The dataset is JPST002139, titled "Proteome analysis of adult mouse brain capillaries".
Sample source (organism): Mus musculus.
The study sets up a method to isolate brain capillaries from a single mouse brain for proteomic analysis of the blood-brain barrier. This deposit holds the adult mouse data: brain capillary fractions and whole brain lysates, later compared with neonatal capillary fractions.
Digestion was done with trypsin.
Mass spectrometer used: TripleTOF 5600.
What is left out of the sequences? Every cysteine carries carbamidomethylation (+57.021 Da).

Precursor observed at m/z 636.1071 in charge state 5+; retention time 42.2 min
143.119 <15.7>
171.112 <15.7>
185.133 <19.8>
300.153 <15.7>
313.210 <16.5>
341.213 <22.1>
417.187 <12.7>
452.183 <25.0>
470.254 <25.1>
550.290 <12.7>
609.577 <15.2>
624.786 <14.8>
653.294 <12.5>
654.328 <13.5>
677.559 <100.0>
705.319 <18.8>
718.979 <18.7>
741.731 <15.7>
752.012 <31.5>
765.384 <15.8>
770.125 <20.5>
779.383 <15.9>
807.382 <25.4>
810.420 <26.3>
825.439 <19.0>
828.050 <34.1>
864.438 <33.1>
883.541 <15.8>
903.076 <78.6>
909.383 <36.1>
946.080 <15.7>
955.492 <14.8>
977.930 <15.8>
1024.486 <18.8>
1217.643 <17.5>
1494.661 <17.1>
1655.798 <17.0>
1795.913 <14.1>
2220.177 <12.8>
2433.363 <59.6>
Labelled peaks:
m/z 864.44: y7
m/z 1024.49: y8
m/z 624.79: y10(2+)
m/z 909.38: y15(2+)
m/z 977.93: y16(2+)
m/z 718.98: y18(3+)
m/z 752.01: y19(3+)
m/z 828.05: y21(3+)
m/z 903.08: y23(3+)
m/z 946.08: y24(3+)
m/z 171.11: b2
m/z 341.21: b4
m/z 470.25: b5
m/z 1494.66: y12-H2O
m/z 143.12: a2
m/z 300.15: GLE internal
Plausible peptides:
1) VAGLEPQDLVEAHGTFYTSHCVNTSCRK - probable, 90%
Modifications: only the fixed ones; Calculated mass: 3175.4815 Da; Bond coverage: 11 of 27; Protein's organism: Mus musculus; Observed mass: 3175.499 Da; Order not shown by the fragments: V1-A2, G3-L4, P6-Q7, D8-L9, E11-A12, G14-T18, S19-H20, V22-K28